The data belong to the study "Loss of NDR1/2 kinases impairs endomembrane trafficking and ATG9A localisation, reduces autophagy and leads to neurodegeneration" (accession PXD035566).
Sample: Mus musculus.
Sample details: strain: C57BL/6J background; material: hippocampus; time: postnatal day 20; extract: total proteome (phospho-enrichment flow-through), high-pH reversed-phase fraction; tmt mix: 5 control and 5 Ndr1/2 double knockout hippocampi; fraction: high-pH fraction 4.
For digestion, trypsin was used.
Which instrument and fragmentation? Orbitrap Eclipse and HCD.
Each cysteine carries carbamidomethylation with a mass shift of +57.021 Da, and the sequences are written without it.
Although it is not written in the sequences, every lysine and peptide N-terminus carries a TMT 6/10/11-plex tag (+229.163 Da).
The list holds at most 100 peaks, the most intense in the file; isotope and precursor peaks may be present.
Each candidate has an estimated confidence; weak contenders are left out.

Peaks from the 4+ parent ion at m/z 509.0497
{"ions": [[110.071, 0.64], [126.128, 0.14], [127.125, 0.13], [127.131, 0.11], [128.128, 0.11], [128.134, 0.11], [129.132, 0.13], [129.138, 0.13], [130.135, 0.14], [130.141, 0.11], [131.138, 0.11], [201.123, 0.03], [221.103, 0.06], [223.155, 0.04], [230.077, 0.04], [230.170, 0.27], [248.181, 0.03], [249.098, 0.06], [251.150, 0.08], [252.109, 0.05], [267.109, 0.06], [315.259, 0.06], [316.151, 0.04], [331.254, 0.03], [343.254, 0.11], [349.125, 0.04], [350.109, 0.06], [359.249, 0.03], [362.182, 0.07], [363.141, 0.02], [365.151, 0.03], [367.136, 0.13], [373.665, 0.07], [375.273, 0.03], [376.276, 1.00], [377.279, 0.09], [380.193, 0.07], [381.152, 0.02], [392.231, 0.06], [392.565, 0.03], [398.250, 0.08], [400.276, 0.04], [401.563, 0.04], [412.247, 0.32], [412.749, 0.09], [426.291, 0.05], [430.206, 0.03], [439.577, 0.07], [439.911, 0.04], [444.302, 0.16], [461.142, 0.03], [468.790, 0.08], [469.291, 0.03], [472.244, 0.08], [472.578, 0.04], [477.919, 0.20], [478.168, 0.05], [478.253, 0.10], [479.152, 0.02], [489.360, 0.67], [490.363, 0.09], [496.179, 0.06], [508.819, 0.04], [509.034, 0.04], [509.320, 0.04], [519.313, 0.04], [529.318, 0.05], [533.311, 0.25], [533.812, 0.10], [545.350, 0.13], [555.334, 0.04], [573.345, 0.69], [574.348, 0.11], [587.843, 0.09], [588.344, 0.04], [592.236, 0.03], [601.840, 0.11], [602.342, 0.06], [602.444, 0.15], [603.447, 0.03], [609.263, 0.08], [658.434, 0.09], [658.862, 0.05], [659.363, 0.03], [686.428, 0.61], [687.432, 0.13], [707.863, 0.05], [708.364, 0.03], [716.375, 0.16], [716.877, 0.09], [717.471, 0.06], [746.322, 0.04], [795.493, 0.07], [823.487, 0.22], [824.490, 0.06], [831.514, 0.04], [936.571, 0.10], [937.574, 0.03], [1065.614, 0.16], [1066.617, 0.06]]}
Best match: LTELHLEHNDLIK (confidence 0.99)
Modifications: only the fixed ones
Explained intensity: 88%
Cleavages seen: 12 of 12
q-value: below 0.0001
Source protein: Leucine-rich repeat transmembrane neuronal protein 1 (Lrrtm1, Q8K377)
Organism: Mus musculus
Measured neutral mass: 2032.170 Da
Identified fragments: {"110.071": "Imm-H", "126.128": "reporter ion", "127.125": "reporter ion", "127.131": "reporter ion", "128.128": "reporter ion", "128.134": "reporter ion", "129.132": "reporter ion", "129.138": "reporter ion", "130.135": "reporter ion", "130.141": "reporter ion", "131.138": "reporter ion", "223.155": "int. LH-CO", "230.077": "int. ND", "230.170": "whole tag", "249.098": "int. EH-H2O", "251.150": "int. LH", "252.109": "int. HN", "267.109": "int. EH", "315.259": "a1", "343.254": "b1", "359.249": "y1-NH3", "362.182": "int. ELH-H2O", "363.141": "int. EHN-H2O", "367.136": "int. HND", "376.276": "y1", "377.279": "y1 iso1", "380.193": "int. ELH", "381.152": "int. EHN", "401.563": "b8+++", "412.247": "b5++", "412.749": "b5++ iso1", "426.291": "b2-H2O", "439.577": "b9+++", "439.911": "b9+++ iso1", "444.302": "b2", "468.790": "b6++", "469.291": "b6++ iso1", "477.919": "b10+++", "478.253": "b10+++ iso1", "489.360": "y2", "490.363": "y2 iso1", "496.179": "int. EHND", "533.311": "b7++", "533.812": "b7++ iso1", "545.350": "a3", "555.334": "b3-H2O", "573.345": "b3", "574.348": "b3 iso1", "601.840": "b8++", "602.342": "b8++ iso1", "602.444": "y3", "603.447": "y3 iso1", "658.434": "a4", "658.862": "b9++", "659.363": "b9++ iso1", "686.428": "b4", "687.432": "b4 iso1", "707.863": "b10-NH3++", "708.364": "b10-NH3++ iso1", "716.375": "b10++", "716.877": "b10++ iso1", "717.471": "y4", "795.493": "a5", "823.487": "b5", "824.490": "b5 iso1", "831.514": "y5", "936.571": "b6", "937.574": "b6 iso1", "1065.614": "b7", "1066.617": "b7 iso1"}